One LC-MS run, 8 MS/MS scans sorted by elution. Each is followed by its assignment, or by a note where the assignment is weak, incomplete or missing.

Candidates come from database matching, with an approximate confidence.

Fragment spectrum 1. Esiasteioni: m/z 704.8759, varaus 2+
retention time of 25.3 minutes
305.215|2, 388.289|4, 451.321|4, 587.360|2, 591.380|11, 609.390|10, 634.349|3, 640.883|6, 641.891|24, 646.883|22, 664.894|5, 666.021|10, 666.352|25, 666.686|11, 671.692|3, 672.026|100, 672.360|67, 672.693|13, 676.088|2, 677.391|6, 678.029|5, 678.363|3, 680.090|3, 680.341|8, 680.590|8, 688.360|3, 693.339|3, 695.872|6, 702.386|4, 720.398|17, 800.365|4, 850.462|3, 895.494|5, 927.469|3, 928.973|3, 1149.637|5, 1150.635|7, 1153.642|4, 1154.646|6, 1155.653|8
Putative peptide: [+304.2071]-RGS[+79.9663]DASK[+304.2071] [medium, 65%]; alternatively [+304.2071]-RGSDAS[+79.9663]K[+304.2071] [very low, 25%]
Positional isomers that this scan does not fully resolve.
From protein: Myosin E, putative (PF3D7_0613900, C6KSY1)
Marked peaks (best match): 305.215 = cleaved tag, 451.321 = y1, 587.360 = b3-H3PO4, 591.380 = y3-H2O, 609.390 = y3, 695.872 = precursor-H2O++, 702.386 = b4-H3PO4, 800.365 = b4, 850.462 = y6-H3PO4

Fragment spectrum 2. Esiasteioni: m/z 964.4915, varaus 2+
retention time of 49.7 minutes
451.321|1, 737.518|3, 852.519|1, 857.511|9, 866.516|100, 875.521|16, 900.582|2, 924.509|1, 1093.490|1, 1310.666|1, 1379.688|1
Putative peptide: [+304.2071]-K[+304.2071]YS[+79.9663]NES[+79.9663]K[+304.2071] [fairly high, 85%]; alternatively anything else [very low, 15%]
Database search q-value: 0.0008
Marked peaks: 451.321 = y1, 737.518 = b1, 900.582 = b2, 1093.490 = y6-H3PO4, 1310.666 = b5, 1379.688 = b6-H3PO4

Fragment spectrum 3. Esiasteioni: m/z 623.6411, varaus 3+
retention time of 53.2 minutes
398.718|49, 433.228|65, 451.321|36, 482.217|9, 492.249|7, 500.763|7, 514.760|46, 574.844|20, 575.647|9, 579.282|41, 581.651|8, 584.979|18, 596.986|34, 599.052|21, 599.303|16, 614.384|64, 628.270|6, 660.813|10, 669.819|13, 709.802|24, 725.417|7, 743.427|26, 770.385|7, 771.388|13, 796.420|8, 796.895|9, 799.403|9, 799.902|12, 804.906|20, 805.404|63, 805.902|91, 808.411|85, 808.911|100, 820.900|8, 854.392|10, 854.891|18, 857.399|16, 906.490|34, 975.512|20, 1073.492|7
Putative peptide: [+304.2071]-YGRDS[+79.9663]YEYK[+304.2071] [high, 99%]
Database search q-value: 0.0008 | From protein: Uncharacterized protein (PF3D7_1310400, Q8IEL1)
Marked peaks: 398.718 = b4++, 433.228 = b5-H3PO4++, 451.321 = y1, 482.217 = b5++, 514.760 = b6-H3PO4++, 579.282 = b7-H3PO4++, 614.384 = y2, 628.270 = b7++, 660.813 = b8-H3PO4++, 709.802 = b8++, 725.417 = y3-H2O, 743.427 = y3, 906.490 = y4, 975.512 = y5-H3PO4, 1073.492 = y5

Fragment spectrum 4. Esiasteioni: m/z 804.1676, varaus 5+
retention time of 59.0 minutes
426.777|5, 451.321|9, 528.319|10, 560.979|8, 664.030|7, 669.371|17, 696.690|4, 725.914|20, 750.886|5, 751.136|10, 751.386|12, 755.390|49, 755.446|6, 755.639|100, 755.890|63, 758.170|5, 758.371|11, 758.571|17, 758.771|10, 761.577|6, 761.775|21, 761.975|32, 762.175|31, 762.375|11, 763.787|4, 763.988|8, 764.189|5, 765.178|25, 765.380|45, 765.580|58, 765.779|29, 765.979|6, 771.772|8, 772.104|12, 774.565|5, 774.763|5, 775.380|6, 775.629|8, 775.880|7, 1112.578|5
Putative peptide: [+304.2071]-K[+304.2071]QENNDILTTNNNDYS[+79.9663]HDNS[+79.9663]NDNHK[+304.2071] [very low, 10%]; alternatively [+304.2071]-K[+304.2071]QENNDILTT[+79.9663]NNNDYSHDNS[+79.9663]NDNHK[+304.2071] [very low, 10%]; alternatively [+304.2071]-K[+304.2071]QENNDILT[+79.9663]TNNNDYSHDNS[+79.9663]NDNHK[+304.2071] [very low, 5%]; alternatively [+304.2071]-K[+304.2071]QENNDILTT[+79.9663]NNNDYS[+79.9663]HDNSNDNHK[+304.2071] [very low, 5%]; alternatively anything else [medium, 70%]
Positional isomers that this scan does not fully resolve.
Marked peaks (best match): 451.321 = y1, 669.371 = b6++, 725.914 = b7++

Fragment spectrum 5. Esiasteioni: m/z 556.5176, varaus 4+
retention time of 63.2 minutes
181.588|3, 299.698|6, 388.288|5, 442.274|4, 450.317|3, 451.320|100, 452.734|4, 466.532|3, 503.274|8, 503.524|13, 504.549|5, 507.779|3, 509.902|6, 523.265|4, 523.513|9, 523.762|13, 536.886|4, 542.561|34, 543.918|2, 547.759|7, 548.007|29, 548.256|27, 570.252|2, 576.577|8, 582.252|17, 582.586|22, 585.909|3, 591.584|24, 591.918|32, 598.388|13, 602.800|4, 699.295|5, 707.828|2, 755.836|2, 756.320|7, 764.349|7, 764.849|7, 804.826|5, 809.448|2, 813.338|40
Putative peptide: [+304.2071]-HIS[+79.9663]S[+79.9663]IHEENNFK[+304.2071] [high, 99%]
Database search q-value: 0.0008 | From protein: Coronin (PF3D7_1251200, Q8I4S2)
Marked peaks: 299.698 = y2++, 442.274 = b1, 451.320 = y1, 452.734 = b5-H3PO4++, 466.532 = b8+++, 504.549 = b9+++, 542.561 = b10+++, 570.252 = b6++, 591.584 = b11+++, 591.918 = b11+++ M+1, 598.388 = y2, 602.800 = y7-NH3++, 699.295 = b8++, 756.320 = b9++, 764.349 = b10-H3PO4++, 764.849 = b10-H3PO4++ M+1, 804.826 = b10-NH3++, 809.448 = y4-NH3, 813.338 = b10++

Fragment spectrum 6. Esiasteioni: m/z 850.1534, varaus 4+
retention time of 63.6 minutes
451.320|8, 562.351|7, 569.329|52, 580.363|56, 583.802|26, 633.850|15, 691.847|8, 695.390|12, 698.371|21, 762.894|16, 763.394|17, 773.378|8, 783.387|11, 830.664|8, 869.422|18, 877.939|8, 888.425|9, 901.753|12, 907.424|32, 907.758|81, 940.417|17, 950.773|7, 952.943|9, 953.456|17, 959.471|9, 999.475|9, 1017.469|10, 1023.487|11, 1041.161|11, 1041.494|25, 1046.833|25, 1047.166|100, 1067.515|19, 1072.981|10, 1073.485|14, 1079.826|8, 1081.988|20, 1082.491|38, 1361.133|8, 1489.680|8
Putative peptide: [+304.2071]-GNNK[+304.2071]DEEEETYFS[+79.9663]GREEDEK[+304.2071] [high, 99%]
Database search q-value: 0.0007 | From protein: Structural maintenance of chromosomes protein 4 (PF3D7_0509100, Q8I413)
Marked peaks: 451.320 = y1, 562.351 = y2-H2O, 569.329 = b5++, 580.363 = y2, 583.802 = y7++, 633.850 = b6++, 691.847 = y9-H3PO4++, 695.390 = y3, 698.371 = b7++, 762.894 = b8++, 763.394 = b8++ M+1, 773.378 = y10-H3PO4++, 869.422 = b10-NH3++, 877.939 = b10++, 888.425 = y12-H3PO4++, 952.943 = y13-H3PO4++, 959.471 = b11++, 1017.469 = y14-H3PO4++, 1067.515 = b13-H3PO4++, 1081.988 = y15-H3PO4++, 1082.491 = y15-H3PO4++ M+1

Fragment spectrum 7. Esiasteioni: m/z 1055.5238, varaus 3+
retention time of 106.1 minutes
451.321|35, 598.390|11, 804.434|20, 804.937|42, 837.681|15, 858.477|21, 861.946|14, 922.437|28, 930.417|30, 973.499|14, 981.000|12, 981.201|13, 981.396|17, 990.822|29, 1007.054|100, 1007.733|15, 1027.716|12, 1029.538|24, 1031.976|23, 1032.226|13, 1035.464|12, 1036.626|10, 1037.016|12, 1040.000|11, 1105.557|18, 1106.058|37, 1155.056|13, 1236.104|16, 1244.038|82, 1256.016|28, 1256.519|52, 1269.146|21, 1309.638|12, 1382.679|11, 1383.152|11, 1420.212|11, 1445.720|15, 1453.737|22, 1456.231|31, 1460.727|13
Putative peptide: [+304.2071]-SAS[+79.9663]AAAILEEDDSK[+304.2071]DDMEFK[+304.2071] [low, 55%]; alternatively [+304.2071]-S[+79.9663]ASAAAILEEDDSK[+304.2071]DDMEFK[+304.2071] [very low, 30%]
Positional isomers that this scan does not fully resolve.
From protein: Rhoptry-associated protein 1 (PF3D7_1410400, Q8ILZ1)
Marked peaks (best match): 451.321 = y1, 598.390 = y2, 804.434 = y8++, 858.477 = y4, 861.946 = y9++, 973.499 = y5, 1040.000 = y12-NH3++, 1309.638 = b10-H2O

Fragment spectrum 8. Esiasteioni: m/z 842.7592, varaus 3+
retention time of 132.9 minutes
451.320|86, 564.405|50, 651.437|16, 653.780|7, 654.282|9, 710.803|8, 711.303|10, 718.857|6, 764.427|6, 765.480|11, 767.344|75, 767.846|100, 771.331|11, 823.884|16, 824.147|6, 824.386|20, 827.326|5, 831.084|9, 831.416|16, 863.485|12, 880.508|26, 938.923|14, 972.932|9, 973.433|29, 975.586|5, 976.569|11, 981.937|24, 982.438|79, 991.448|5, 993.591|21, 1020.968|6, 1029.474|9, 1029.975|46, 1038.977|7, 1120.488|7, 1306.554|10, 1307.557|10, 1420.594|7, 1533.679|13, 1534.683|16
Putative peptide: [+304.2071]-Y[+79.9663]NSIEEDANILDNSLK[+304.2071] [fairly high, 95%]
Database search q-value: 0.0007 | From protein: Tripartite motif protein, putative (PF3D7_1307900, Q8IEN6)
Marked peaks: 451.320 = y1, 564.405 = y2, 651.437 = y3, 765.480 = y4, 863.485 = y5-NH3, 880.508 = y5, 973.433 = b5-H2O, 975.586 = y6-H2O, 976.569 = y6-NH3, 991.448 = b5, 993.591 = y6, 1120.488 = b6, 1306.554 = b8, 1307.557 = b8 M+1, 1420.594 = b9, 1533.679 = b10, 1534.683 = b10 M+1

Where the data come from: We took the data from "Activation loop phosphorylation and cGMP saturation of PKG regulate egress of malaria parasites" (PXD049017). The material is from Plasmodium falciparum 3D7. The sample: strain: 3D7; material: schizonts; treatment: compound 2 for 2 h then washout for 15 min; extract: phosphopeptides (SMOAC TiO2 and Fe-NTA), high pH reversed-phase fraction; tmt mix: PKG-GFP control, pkg T695A and pkg T695E lines (rapamycin treated), 3 biological x 2 technical replicates; fraction: 4. The peptides come from proteins digested with trypsin. The peptide ions were fragmented by CID; the mass spectrometer was Orbitrap Eclipse.